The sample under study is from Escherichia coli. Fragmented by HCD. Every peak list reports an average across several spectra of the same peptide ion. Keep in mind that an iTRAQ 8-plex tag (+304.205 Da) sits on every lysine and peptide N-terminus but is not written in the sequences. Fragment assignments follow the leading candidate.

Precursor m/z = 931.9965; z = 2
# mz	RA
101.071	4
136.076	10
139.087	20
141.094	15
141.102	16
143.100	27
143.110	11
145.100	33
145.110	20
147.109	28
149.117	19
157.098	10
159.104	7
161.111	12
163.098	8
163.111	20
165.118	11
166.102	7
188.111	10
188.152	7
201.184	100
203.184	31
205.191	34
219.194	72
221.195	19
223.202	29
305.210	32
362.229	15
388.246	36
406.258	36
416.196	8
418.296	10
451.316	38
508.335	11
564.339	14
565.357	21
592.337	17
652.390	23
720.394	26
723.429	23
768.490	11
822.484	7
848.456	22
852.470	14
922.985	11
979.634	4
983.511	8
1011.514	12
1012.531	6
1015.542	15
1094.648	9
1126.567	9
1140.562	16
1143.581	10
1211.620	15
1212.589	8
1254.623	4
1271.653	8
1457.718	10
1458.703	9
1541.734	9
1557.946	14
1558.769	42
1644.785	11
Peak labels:
| m/z | ion |
|---|---|
| 451.316 | y1 |
| 508.335 | y2 |
| 565.357 | y3 |
| 652.390 | y4 |
| 723.429 | y5 |
| 852.470 | y6 |
| 1015.542 | y7 |
| 1143.581 | y8 |
| 1271.653 | y9 |
| 1457.718 | y10 |
| 406.258 | b1 |
| 592.337 | b2 |
| 720.394 | b3 |
| 848.456 | b4 |
| 1011.514 | b5 |
| 1140.562 | b6 |
| 1126.567 | y8-17 |
| 1254.623 | y9-17 |
| 564.339 | a2 |
| 983.511 | a5 |
| 922.985 | prec-18(2+) |
| 101.071 | imm(Q) |
| 136.076 | imm(Y) |
| 305.210 | intact tag |
| 1012.531 | b5 iso1 |
| 1458.703 | y10 iso1 |
Peptide call: TWQQYEASGGK (near certain, 99%)
Chemical formula: C69[13C]14H127N21[15N]2O25; Calculated mass: 1861.9784 Da; Bond coverage: 10 of 10; Protein's organism: Escherichia coli; Order not fixed by the main ion series: none